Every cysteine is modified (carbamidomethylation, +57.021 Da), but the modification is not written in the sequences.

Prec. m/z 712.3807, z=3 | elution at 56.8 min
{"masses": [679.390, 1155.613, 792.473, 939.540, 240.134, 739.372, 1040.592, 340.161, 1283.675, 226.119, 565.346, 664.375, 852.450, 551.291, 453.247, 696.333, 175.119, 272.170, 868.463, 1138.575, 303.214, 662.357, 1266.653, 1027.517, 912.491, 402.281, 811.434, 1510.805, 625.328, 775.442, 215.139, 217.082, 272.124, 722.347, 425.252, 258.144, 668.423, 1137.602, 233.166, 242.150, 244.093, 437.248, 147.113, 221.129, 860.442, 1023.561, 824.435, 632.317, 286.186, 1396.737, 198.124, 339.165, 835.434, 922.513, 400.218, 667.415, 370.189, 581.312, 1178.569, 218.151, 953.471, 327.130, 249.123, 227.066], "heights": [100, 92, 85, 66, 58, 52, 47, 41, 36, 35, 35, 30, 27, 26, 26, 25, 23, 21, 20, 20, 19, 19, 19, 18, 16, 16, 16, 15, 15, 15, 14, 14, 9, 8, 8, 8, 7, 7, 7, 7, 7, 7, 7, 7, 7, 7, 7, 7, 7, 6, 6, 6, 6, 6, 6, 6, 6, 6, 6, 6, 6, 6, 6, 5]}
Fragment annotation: y1 at 147.113; internal PQ-CO at 198.124; internal DT at 217.082; internal TF-CO at 221.129; internal PQ at 226.119; b5-H2O 2+ at 240.134; internal LQ at 242.150; internal QD at 244.093; internal TF at 249.123; internal EK at 258.144; b3 at 272.124; y2-NH3 at 286.186; y2 at 303.214; internal PQN at 340.161; b7 2+ at 370.189; b4 at 400.218; y3 at 402.281; internal PQNL at 453.247; y4 at 565.346; b6 at 625.328; y5-NH3 at 662.357; y5 at 679.390; internal PQNLQD at 696.333; b7-NH3 at 722.347; b7 at 739.372; y6-NH3 at 775.442; y6 at 792.473; b8-NH3 at 835.434; b8 at 852.450; y14 2+ at 868.463; y7-NH3 at 922.513; y7 at 939.540; y8-NH3 at 1023.561; y8 at 1040.592; y9-H2O at 1137.602; y9-NH3 at 1138.575; y9 at 1155.613; b11-H2O at 1178.569; y10-NH3 at 1266.653; y10 at 1283.675; y11 at 1396.737; y12 at 1510.805
ID: AAEKPQNLQDTFLNYVRK (0.99)
Modifications: none
Elemental formula: C95H151N27O29
Mass error: +1.5 ppm
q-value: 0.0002
Measured neutral mass: 2134.120 Da

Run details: Taxon: Hyphomicrobium sp. MC8b. Enzymatic digestion was performed using trypsin. Spectra from Q Exactive HF.